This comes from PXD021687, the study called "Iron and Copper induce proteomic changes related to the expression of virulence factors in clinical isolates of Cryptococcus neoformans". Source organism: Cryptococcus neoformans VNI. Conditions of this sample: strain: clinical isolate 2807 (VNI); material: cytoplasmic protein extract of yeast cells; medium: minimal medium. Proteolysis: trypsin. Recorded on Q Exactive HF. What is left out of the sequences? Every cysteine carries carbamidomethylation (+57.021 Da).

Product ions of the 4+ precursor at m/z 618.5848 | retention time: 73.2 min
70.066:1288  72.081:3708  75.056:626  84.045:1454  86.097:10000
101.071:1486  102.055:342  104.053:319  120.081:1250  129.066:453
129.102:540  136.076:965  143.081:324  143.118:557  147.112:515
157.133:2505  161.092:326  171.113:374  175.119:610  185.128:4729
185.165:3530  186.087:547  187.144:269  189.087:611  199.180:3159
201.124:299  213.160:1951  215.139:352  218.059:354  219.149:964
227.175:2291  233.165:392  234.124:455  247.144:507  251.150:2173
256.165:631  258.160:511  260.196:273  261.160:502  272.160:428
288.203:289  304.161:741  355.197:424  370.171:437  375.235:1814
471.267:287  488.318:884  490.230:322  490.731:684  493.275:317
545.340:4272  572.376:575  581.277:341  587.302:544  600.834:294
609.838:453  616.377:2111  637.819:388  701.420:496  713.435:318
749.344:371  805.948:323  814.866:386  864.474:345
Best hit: VLTNLAHM[+15.9949]GSPHVLPSGQAGLSLR, probability 90%
PTMs: oxidation on M8; Chemical formula: C107H179N33O32S; Matched intensity: 65%; Protein: Ribose-5-phosphate isomerase (CNAG_01395, J9VJV4); Residues: 202-225; Species: Cryptococcus neoformans
Annotated peaks:
86.097,immonium L/I
185.128,int. LA
545.340,y5
72.081,immonium V
185.165,a2
157.133,int. LA-CO
616.377,y6
213.160,b2
375.235,y3
101.071,immonium Q
84.045,immonium Q-NH3
70.066,immonium P
488.318,y4
175.119,y1
143.118,int. GL-CO
186.087,int. GQ
129.066,int. AG
370.171,int. PSGQ
355.197,int. LPSG
637.819,b12 2+
171.113,int. GL
215.139,int. LT
104.053,immonium M
493.275,y10 2+
201.124,int. LS
288.203,y2
187.144,int. LT-CO